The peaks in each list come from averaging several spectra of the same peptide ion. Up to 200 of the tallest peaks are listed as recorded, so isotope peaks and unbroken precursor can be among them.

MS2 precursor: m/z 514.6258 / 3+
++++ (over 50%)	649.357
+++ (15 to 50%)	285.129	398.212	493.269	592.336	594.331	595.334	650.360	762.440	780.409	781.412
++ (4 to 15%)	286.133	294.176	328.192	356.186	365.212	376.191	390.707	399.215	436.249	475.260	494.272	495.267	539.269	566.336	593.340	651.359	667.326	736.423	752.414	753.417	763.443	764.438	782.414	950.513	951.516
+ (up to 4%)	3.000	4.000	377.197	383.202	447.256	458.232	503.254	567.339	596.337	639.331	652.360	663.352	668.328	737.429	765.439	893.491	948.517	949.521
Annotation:
m/z 294.176: y2
m/z 365.212: y3
m/z 436.249: y4
m/z 493.269: y5
m/z 592.336: y6
m/z 649.357: y7
m/z 762.440: y8
m/z 948.517: y9
m/z 285.129: b2
m/z 398.212: b3
m/z 495.267: b4
m/z 594.331: b5
m/z 780.409: b6
m/z 390.707: b6 2+
m/z 893.491: b7
m/z 950.513: b8
m/z 566.336: a5
m/z 752.414: a6
m/z 383.202: internal PVW
m/z 286.133: b2 isotope
m/z 399.215: b3 isotope
m/z 494.272: y5 isotope
m/z 567.339: a5 isotope
m/z 593.340: y6 isotope
m/z 595.334: b5 isotope
m/z 596.337: b5 2nd isotope
m/z 650.360: y7 isotope
m/z 651.359: y7 2nd isotope
m/z 652.360: y7 3rd isotope
m/z 753.417: a6 isotope
m/z 763.443: y8 isotope
m/z 764.438: y8 2nd isotope
m/z 765.439: y8 3rd isotope
m/z 781.412: b6 isotope
m/z 782.414: b6 2nd isotope
m/z 949.521: y9 isotope
m/z 951.516: b8 isotope
Putative IDs:
* FHLPVWLGVGAAFK, probability 0.99
Chemical formula: C78H112N18O15
Intensity explained: 89%
Protein match: Phosphoenolpyruvate carboxylase 1 (PEP1, P04711)
Position in protein: 786-799

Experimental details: This sample is of Zea mays origin. Fragment ions were generated by CID.